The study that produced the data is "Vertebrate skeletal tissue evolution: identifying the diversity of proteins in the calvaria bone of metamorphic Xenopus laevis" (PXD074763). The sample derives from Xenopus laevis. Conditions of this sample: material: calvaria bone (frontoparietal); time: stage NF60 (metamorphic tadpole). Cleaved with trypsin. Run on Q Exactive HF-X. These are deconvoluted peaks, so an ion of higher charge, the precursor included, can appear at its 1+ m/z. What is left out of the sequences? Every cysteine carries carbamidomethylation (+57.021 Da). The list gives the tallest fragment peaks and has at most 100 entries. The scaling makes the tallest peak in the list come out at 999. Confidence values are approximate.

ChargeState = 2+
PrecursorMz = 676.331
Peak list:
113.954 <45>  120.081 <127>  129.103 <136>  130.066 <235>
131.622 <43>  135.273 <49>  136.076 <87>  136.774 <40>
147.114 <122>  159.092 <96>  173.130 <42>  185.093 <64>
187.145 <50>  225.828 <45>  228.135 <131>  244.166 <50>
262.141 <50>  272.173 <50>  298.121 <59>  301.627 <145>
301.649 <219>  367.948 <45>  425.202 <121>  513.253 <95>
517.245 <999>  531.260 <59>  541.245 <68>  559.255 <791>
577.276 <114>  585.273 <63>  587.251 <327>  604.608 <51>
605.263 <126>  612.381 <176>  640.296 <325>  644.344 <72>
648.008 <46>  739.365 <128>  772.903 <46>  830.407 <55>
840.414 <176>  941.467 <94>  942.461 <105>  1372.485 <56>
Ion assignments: 129.103 = y1-H2O, 136.076 = immonium Y, 147.114 = y1, 159.092 = immonium W, 262.141 = y2, 298.121 = b2, 425.202 = y3, 640.296 = y5, 739.365 = y6, 840.414 = y7, 941.467 = y8
Best hit: (pyro)-QWLTTVSQYDK
Chance of being right: 99%
Modifications: cyclisation to pyroglutamate on the N-terminus; Formula: C62H90N14O20; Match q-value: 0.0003